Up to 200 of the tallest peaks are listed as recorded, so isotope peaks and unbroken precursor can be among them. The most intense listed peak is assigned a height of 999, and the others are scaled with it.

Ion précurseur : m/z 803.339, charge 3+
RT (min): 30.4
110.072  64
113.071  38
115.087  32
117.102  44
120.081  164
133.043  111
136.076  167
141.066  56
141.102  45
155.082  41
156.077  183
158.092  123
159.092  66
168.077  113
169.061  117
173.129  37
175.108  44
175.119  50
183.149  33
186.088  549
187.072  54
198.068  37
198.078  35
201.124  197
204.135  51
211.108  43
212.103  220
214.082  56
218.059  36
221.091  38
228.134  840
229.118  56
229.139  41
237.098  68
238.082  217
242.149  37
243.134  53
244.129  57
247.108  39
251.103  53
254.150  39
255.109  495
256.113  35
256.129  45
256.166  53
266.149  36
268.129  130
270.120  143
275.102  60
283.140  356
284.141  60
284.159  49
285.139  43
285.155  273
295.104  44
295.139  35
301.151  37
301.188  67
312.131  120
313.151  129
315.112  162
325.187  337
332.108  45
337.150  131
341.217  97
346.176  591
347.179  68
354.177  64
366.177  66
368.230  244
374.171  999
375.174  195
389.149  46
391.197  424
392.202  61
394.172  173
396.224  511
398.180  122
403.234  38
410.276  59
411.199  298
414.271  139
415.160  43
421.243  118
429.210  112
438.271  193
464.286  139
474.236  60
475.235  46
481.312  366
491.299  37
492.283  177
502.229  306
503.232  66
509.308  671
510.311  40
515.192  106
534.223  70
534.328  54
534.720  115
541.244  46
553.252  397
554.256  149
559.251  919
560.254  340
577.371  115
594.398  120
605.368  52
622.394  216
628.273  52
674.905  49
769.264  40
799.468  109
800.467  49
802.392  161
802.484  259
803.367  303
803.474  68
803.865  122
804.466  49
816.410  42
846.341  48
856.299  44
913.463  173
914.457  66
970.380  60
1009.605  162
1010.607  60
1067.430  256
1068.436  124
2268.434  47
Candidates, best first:
1. DLC[Carbamidomethyl]GC[Carbamidomethyl]YSVSSVLPGC[Carbamidomethyl]AEPWNH [90%]
Modified residues: carbamidomethylation on C3, carbamidomethylation on C5 and carbamidomethylation on C15
Molecular formula: C102H150N28O34S3
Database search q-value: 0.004
Neutral mass: 2406.995 Da
Termini: one end was not made by the enzyme
Peaks accounted for: 110.07 [imm H], 133.04 [imm C(cam)], 136.08 [imm Y], 156.08 [y1], 159.09 [imm W], 201.12 [a2], 211.11 [b2-H2O], 229.12 [b2], 270.12 [y2], 389.15 [b3], 534.22 [y9^2], 553.25 [y4], 554.26 [y4 M+1], 769.26 [b6], 856.30 [b7], 970.38 [y8], 1067.43 [y9], 1068.44 [y9 M+1]

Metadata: The sample analysed here came from Homo sapiens. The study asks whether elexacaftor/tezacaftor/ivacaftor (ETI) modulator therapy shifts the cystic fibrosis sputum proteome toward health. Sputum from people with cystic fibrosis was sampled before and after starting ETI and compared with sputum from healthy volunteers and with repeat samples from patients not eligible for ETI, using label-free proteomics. Sputum solubilised with DTT in PBS, centrifuged; RapiGest, iodoacetamide alkylation, trypsin digestion, Evotip C18 desalting; label-free nano-LC-MS/MS on Q Exactive HF, 35 min gradient, data-dependent top-16 HCD, positive mode. Sample details: material: sputum. Enzyme used for proteolysis: trypsin. Acquisition instrument: Q Exactive HF.